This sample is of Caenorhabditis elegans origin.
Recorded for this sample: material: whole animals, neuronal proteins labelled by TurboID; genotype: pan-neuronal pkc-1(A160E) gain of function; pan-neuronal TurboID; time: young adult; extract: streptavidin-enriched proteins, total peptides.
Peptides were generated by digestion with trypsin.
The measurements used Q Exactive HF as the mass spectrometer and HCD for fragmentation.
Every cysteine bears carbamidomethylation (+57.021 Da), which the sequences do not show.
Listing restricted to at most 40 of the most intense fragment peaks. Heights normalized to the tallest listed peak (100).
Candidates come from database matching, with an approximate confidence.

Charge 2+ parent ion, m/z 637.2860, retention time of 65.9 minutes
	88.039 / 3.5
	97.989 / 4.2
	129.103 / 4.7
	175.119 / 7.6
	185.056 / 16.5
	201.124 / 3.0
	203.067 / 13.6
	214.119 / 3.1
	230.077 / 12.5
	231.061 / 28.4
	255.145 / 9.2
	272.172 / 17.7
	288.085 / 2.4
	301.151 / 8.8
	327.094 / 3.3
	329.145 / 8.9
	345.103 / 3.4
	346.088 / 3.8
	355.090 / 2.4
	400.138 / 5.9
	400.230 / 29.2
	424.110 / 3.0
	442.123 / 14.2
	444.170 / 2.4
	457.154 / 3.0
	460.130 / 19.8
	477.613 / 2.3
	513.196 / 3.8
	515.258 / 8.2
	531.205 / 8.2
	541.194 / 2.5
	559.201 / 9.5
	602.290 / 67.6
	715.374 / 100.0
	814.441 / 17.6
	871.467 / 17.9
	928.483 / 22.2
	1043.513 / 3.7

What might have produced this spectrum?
{"DDDGGVISDQPR": 0.99}

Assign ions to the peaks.
| m/z | ion |
|---|---|
| 88.039 | a1 |
| 175.119 | y1 |
| 201.124 | internal-IS |
| 203.067 | a2 |
| 214.119 | internal-GGV |
| 230.077 | internal-DGG |
| 231.061 | b2 |
| 255.145 | y2-17 |
| 272.172 | y2 |
| 288.085 | internal-DDG |
| 329.145 | internal-DGGV |
| 345.103 | internal-DDGG |
| 346.088 | b3 |
| 400.230 | y3 |
| 442.123 | b5-18 |
| 460.130 | b5 |
| 515.258 | y4 |
| 531.205 | a6 |
| 541.194 | b6-18 |
| 559.201 | b6 |
| 602.290 | y5 |
| 715.374 | y6 |
| 814.441 | y7 |
| 871.467 | y8 |
| 928.483 | y9 |
| 1043.513 | y10 |

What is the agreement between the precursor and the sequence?
Calculation gives m/z 637.2864, hence an error of -0.6 ppm.

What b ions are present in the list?
b2, b3, b5 and b6.